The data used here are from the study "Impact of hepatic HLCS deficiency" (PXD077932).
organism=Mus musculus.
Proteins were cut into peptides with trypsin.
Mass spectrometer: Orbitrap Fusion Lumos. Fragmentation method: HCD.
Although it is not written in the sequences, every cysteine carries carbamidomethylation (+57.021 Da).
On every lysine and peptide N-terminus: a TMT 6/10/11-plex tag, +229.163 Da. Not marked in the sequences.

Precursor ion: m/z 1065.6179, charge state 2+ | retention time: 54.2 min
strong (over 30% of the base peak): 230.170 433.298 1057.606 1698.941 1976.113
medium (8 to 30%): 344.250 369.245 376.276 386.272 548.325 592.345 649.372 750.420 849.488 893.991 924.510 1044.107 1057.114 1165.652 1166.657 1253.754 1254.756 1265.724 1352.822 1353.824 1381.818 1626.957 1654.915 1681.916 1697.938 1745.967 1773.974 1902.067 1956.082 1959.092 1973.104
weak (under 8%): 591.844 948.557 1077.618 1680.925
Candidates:
1. RPNSGSLIQVVTTDGK (0.99)
Chemical formula: C86[13C]8H162N24[15N]2O29 | Explained intensity: 42% | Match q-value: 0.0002 | Species: Mus musculus | Precursor neutral mass: 2129.221 Da
Assigned peaks: 230.170 -> cleaved tag | 376.276 -> y1 | 386.272 -> b1 | 433.298 -> y2 | 548.325 -> y3 | 591.844 -> b9^2 | 649.372 -> y4 | 750.420 -> y5 | 849.488 -> y6 | 924.510 -> b7-NH3 | 948.557 -> y7 | 1057.114 -> p-NH3^2 | 1165.652 -> b9-NH3 | 1166.657 -> b9-NH3 M+1 | 1680.925 -> b14-NH3 | 1681.916 -> b14-NH3 M+1 | 1697.938 -> b14